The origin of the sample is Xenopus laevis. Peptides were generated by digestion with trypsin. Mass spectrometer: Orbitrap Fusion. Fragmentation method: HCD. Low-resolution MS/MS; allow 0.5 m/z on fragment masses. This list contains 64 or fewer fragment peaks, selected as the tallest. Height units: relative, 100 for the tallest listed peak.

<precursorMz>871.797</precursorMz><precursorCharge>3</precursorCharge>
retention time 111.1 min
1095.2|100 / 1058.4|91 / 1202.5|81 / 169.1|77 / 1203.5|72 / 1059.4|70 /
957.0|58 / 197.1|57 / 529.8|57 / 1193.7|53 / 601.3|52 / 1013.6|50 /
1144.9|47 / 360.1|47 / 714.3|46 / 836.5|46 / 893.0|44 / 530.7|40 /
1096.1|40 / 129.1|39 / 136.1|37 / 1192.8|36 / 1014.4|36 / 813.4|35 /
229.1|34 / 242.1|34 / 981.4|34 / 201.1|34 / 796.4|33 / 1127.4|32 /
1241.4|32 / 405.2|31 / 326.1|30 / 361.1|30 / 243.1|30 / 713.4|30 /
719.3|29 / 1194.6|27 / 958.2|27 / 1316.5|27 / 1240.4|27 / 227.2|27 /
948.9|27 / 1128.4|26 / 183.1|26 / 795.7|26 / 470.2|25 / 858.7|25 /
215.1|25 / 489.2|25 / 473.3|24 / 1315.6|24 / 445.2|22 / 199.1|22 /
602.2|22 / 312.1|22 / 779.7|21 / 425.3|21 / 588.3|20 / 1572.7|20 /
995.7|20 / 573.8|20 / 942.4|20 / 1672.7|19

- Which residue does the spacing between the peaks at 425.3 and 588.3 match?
  Delta = 163.0; match: tyrosine (Y) (residue mass 163.1).

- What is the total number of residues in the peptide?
  23 residues.

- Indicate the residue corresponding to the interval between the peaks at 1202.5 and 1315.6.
  The gap amounts to 113.1; the matching residue is leucine or isoleucine (L/I) at residue mass 113.1.

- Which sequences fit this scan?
  IDPVYIQIVEQLGSPELTEGERK [very high, 99%]

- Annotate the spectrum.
  y1-H2O: 129.1
Imm-Y: 136.1
a2: 201.1
b2: 229.1
b3: 326.1
y6++: 360.1
b4: 425.3
y4: 489.2
y9++: 529.8
b5: 588.3
y13-H2O++: 713.4
y6: 719.3
y21+++: 795.7
y15++: 836.5
y16++: 893.0
b8: 942.4
y17++: 957.0
y18++: 1013.6
y9: 1058.4
y9 isotope: 1059.4
y19++: 1095.2
y20++: 1144.9
y21++: 1192.8
y11: 1202.5
y11 isotope: 1203.5
y12: 1315.6
y14: 1572.7

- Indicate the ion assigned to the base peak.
  That peak, m/z 1095.2, is y19++: the last 19 residues (YIQIVEQLGSPELTEGERK), charge 2+.

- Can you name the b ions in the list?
  b2, b3, b4, b5 and b8.